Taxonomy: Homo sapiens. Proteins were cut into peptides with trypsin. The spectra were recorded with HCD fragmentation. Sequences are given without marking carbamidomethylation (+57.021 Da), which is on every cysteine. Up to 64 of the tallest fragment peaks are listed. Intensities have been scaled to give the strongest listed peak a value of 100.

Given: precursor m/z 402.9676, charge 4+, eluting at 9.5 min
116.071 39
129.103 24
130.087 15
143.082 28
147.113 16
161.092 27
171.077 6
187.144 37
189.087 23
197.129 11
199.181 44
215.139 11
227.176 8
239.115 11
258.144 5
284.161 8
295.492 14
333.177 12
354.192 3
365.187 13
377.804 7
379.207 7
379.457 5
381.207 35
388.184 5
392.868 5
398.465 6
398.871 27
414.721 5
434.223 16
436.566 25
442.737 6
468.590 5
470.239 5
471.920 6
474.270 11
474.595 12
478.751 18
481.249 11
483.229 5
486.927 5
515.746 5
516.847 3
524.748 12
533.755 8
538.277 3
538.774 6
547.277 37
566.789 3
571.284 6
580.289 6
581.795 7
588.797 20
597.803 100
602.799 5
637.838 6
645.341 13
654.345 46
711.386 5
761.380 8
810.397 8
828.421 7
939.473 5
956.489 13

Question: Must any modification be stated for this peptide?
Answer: No reportable modification.

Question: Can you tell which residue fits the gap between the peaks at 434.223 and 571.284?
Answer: The separation is 137.061, consistent with histidine (H) at residue mass 137.059.

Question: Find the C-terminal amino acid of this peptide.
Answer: Lysine, i.e. K.

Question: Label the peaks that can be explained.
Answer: y1-H2O 129.103, y1-NH3 130.087, y1 147.113, a2 161.092, b2-H2O 171.077, internal TL-CO 187.144, b2 189.087, internal TL-H2O 197.129, internal LI-CO 199.181, internal TL 215.139, internal LI 227.176, internal TH 239.115, y2-H2O 258.144, b3-H2O 284.161, y3 333.177, y9 3+ 365.187, y13 4+ 381.207, parent-H2O 4+ 398.465, y10 3+ 398.871, y7 2+ 414.721, y4 434.223, y11 3+ 436.566, y8-NH3 2+ 470.239, y8 2+ 478.751, y9-H2O 2+ 538.277, y9 2+ 547.277, y5 571.284, y10-H2O 2+ 588.797, y10 2+ 597.803, y11-H2O 2+ 645.341, y11 2+ 654.345, y8-NH3 939.473, y8 956.489

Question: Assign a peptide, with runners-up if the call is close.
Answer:
1. STLITHQRTHTGEK, probability 98%